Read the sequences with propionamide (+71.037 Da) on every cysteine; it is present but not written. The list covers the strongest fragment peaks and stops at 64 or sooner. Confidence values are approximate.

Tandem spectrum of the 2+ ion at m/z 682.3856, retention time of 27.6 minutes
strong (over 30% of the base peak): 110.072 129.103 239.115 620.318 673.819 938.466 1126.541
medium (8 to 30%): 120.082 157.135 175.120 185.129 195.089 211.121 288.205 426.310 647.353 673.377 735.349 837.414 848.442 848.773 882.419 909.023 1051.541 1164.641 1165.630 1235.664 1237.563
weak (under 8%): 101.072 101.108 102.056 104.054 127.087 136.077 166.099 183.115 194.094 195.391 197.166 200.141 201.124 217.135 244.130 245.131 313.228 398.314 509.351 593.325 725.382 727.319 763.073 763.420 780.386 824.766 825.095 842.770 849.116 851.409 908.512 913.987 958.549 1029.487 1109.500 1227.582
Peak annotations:
y1 175.120
y8 938.466
y9 1051.541
y10 1164.641
y11 1235.664
b2 200.141
b3 313.228
b4 426.310
b2-NH3 183.115
a1 101.108
a4 398.314
prec-H2O++ 673.377
immonium Y 136.077
Peptide call: KAIIYVDDLGTR, probability 80%; something unlisted, probability 20%
Neutral mass: 1362.757 Da

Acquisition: The sample is from Desulfofundulus sp. TPOSR. Conditions of this sample: strain: TPOSR (DSM 110707); genome: GCF_011393055.1; material: cells; treatment: lactate (20 mM) as electron donor; time: mid-exponential phase. The digestion used trypsin. Instrument and fragmentation method: Orbitrap Exploris 480, HCD.